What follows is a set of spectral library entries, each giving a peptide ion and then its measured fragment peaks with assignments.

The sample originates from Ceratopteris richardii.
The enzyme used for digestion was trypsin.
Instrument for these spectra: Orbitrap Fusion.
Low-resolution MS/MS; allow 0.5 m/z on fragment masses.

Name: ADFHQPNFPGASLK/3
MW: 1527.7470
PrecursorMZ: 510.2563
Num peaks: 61
219.2 8
247.2 8
248.2 1
286.8 23 y6^2
360.3 3 y7^2
388.5 1
397.2 4
398.0 1
405.6 5 b7^2
406.3 3
413.3 1
428.0 8
428.7 1
435.3 1
442.5 1
443.6 2
444.3 2
448.0 1
456.8 6 y9-H2O^2
461.7 1
462.4 3
465.2 11
465.8 11 y9^2
470.0 3
470.8 18
471.7 2
475.3 7 y5
476.3 2 y5 13C
477.1 2
479.2 26 b8^2
479.8 14
498.6 3
501.0 2
501.9 1
519.4 2
528.2 1
554.4 1
572.3 50 y6
573.3 14 y6 13C
574.3 2
599.3 2
624.3 1
641.5 100
642.4 24
663.4 4
672.0 14 y12^2
672.7 2
715.0 2
719.4 5 y7
720.4 3
729.5 3 y13^2
790.4 2
791.4 1
793.4 2
810.3 3 b7
811.3 2 b7 13C
819.4 2
940.3 1
957.4 7 b8
958.4 4 b8 13C
959.3 1
Estimated probability: 99%

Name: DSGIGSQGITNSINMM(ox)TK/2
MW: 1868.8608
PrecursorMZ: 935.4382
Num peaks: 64
395.2 10 y3
526.2 15 y4
576.3 8
627.2 12 b7-H2O
640.2 46 y5
641.2 11 y5 13C
645.2 10 b7
702.3 7 b8
721.1 5 y13^2
740.1 7
740.9 13
749.4 27 y14^2
753.3 13 y6
779.3 6
780.3 6
797.3 31 b9-H2O
798.3 10
806.1 15 y15^2
815.4 31 b9
816.3 9 b9 13C
825.6 9
834.5 30 y16^2
840.3 29 y7
841.3 9 y7 13C
878.0 7 y17^2
894.5 8
898.3 12 b10-H2O
899.4 8
903.5 17
909.0 12
916.5 12 b10
917.6 50
918.4 18
954.4 33 y8
955.4 12 y8 13C
1012.5 7 b11-H2O
1030.4 10 b11
1038.5 10 y9-NH3
1055.4 100 y9
1056.4 42 y9 13C
1099.5 6 b12-H2O
1117.5 8 b12
1168.6 13 y10
1169.6 6 y10 13C
1194.5 7
1195.5 8
1208.6 7 y11-NH3
1212.5 18 b13-H2O
1213.5 9
1225.5 61 y11
1226.5 36 y11 13C
1227.5 6
1230.6 15 b13
1344.6 8 b14
1353.6 15 y12
1354.6 10 y12 13C
1440.6 13 y13
1441.6 10 y13 13C
1458.6 7 b15-NH3
1475.7 11 b15
1476.6 7 b15 13C
1480.7 6 y14-NH3
1497.6 31 y14
1498.7 19 y14 13C
Estimated probability: 98%